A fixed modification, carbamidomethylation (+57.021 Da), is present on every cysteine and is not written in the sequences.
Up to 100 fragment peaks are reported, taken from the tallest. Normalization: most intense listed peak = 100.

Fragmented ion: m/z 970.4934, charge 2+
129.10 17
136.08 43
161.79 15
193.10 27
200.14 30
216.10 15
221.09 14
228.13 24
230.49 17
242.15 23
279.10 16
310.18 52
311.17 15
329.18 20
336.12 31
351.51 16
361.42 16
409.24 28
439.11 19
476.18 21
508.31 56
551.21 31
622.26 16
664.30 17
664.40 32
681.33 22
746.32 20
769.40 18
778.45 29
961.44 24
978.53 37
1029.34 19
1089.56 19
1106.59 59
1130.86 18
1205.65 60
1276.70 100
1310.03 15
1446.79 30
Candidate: GYDSAGIAVQAENGVVVYK
Estimated confidence: firm
Mods: none
Calculated monoisotopic mass: 1938.9687 Da
Precursor mass error: +1.8 ppm
Share of listed intensity explained: 75%
Bond coverage: 13 of 18
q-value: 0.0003
Residues whose order the peaks leave open: G1-Y2, S4-A5, A11-E12, G14-V15, Y18-K19
What each peak is: y_1-18 at 129.10, imm(Y) at 136.08, a_2 at 193.10, internal VQ-28 at 200.14, b_2 at 221.09, internal VQ at 228.13, internal AGI at 242.15, internal YD at 279.10, y_2 at 310.18, internal SAGI at 329.18, b_3 at 336.12, y_3 at 409.24, b_5-18 at 476.18, y_4 at 508.31, b_6 at 551.21, b_7 at 664.30, y_6 at 664.40, y_7 at 778.45, y_9 at 978.53, y_10-17 at 1089.56, y_10 at 1106.59, y_11 at 1205.65, y_12 at 1276.70, y_14 at 1446.79

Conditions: enzyme=trypsin. MS2 spectra: HCD, acquired on Q Exactive HF.